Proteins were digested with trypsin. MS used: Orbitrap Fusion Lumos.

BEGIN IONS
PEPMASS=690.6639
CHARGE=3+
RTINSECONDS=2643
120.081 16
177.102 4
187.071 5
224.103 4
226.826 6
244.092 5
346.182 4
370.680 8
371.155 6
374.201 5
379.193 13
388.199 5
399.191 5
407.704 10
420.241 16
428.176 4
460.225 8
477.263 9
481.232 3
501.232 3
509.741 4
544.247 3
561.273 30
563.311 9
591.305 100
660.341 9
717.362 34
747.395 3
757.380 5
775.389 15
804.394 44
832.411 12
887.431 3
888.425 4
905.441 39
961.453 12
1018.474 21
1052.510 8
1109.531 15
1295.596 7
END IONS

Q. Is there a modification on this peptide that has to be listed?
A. Yes, this peptide has a TMTpro tag on the N-terminus and deamidation on N1.

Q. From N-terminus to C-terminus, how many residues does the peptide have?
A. Residue count: 18.

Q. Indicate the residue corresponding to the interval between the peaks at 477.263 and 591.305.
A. The observed gap, 114.042, agrees with the residue mass of asparagine (N), 114.043.

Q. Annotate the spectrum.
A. {"y3 +NGR": 346.182, "y4 +N": 460.225, "y5 +T": 561.273, "y6 +V": 660.341, "y7 +G": 717.362, "y8 +S": 804.394, "y9 +T": 905.441, "y10 +F": 1052.510, "y11 +G": 1109.531, "y13 +GE": 1295.596, "b1 +(tmtpro)-N(deam)": 420.241, "b2 +G": 477.263, "b3 +N": 591.305, "b5 +PS": 775.389, "b6 +G": 832.411, "b7 +E": 961.453, "b8 +G": 1018.474, "y5-NH3": 544.247, "y9-H2O": 887.431, "b5-H2O": 757.380, "a3": 563.311, "a5": 747.395, "internal GE": 187.071, "internal GEG": 244.092, "internal PSGE": 371.155, "internal PSGEG": 428.176, "Imm-F": 120.081}

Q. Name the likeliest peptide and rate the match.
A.
- (tmtpro)-N(deam)GNPSGEGFTSGVTNNGR - firm

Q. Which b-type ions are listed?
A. b1, b2, b3, b5, b6, b7 and b8.